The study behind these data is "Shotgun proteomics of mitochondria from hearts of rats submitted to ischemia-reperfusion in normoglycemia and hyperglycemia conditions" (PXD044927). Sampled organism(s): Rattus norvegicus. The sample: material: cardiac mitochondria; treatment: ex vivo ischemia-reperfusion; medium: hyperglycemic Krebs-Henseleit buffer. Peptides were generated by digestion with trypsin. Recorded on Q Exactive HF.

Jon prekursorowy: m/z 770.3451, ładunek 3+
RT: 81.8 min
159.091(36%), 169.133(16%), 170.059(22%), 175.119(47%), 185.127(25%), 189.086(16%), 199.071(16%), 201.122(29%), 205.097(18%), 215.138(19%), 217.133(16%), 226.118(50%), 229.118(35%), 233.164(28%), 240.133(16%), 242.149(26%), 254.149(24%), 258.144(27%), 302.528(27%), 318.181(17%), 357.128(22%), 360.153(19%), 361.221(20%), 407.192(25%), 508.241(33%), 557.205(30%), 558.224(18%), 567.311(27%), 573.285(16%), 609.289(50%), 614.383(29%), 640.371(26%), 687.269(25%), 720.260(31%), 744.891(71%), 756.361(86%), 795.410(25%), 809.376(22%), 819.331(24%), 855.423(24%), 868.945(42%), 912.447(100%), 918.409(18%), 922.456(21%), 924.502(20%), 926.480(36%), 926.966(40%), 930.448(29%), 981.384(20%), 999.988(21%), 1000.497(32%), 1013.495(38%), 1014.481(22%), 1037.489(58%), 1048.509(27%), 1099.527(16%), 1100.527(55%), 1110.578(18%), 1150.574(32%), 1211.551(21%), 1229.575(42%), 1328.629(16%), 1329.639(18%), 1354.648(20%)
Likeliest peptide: WGDAGAEYVMESTGVFTTMEK
Probability correct: 98%
Modifications: none
Molecular formula: C101H149N23O35S2
Theoretical neutral mass: 2308.0028 Da
Mass error: +4.6 ppm
Explained intensity: 31%
Cleavages seen: 11 of 20
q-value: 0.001
Protein: Glyceraldehyde-3-phosphate dehydrogenase (Gapdh, E9PTV9)
Protein's organism: Rattus norvegicus
Neutral mass: 2308.013 Da
Peak identities: 407.19 y3 | 508.24 y4 | 609.29 y5 | 756.36 y6 | 855.42 y7 | 912.45 y8 | 1013.50 y9 | 1100.53 y10 | 1229.58 y11 | 558.22 b6 | 687.27 b7 | 258.14 y2-H2O | 1211.55 y11-H2O | 159.09 imm(W)